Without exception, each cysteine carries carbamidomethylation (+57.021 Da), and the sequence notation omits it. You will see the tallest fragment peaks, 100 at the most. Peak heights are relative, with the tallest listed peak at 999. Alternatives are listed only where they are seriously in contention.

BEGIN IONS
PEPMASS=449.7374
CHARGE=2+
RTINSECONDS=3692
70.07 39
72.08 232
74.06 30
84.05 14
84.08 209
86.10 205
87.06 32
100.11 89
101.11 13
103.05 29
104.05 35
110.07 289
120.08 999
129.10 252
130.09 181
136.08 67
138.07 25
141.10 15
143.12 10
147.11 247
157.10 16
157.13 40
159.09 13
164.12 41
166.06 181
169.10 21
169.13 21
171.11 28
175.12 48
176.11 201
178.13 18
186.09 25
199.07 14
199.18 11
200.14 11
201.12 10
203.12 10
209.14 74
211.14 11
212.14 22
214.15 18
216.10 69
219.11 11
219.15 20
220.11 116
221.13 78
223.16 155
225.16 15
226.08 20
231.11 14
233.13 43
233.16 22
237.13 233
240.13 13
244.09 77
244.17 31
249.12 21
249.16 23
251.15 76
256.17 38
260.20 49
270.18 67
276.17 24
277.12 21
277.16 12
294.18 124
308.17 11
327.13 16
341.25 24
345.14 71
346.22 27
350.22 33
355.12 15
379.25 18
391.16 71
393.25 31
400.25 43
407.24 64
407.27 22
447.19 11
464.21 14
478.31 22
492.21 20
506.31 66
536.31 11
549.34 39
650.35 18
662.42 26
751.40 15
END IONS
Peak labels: 147.11 is y1+ +K, 260.20 is y2+ +I, 407.27 is y3+ +F, 536.31 is y4+ +E, 650.35 is y5+ +N, 751.40 is y6+ +T, 249.12 is b2+ +FT, 492.21 is b4+ +NE, 129.10 is y1-H2O+, 130.09 is y1-NH3+, 231.11 is b2-H2O+, 221.13 is a2+, 464.21 is a4+, 327.13 is internal-TNE-H2O, 345.14 is internal-TNE, 391.16 is internal-NEF, 74.06 is Imm-T, 84.05 is Imm-E-H2O, 84.08 is Imm-K-NH3, 86.10 is Imm-L/I, 87.06 is Imm-N, 101.11 is Imm-K, 120.08 is Imm-F
Candidate peptides:
* FTNEFIK: 0.99
PTMs: none
Chemical formula: C43H63N9O12
Mass error: +0.7 ppm
Backbone bonds with an ion: 6 of 6
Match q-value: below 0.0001
Observed mass: 897.460 Da
Stretches of unproven order: none
Likely interfering peptide: VHIGVVFK, charge 2, m/z 449.78; its peaks: 237.13 is b2+, 294.18 is y2+, 350.22 is b3+, 393.25 is y3+, 407.24 is b4+, 506.31 is b5+, 549.34 is y5+, 662.42 is y6+

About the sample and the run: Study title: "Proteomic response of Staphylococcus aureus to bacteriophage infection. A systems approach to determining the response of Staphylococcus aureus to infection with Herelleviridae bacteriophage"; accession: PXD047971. The sample was obtained from Staphylococcus aureus. Conditions of this sample: strain: SA191REV (sequence type 239); material: cells; medium: LB. Digestion enzyme: trypsin. MS/MS acquired on Q Exactive HF.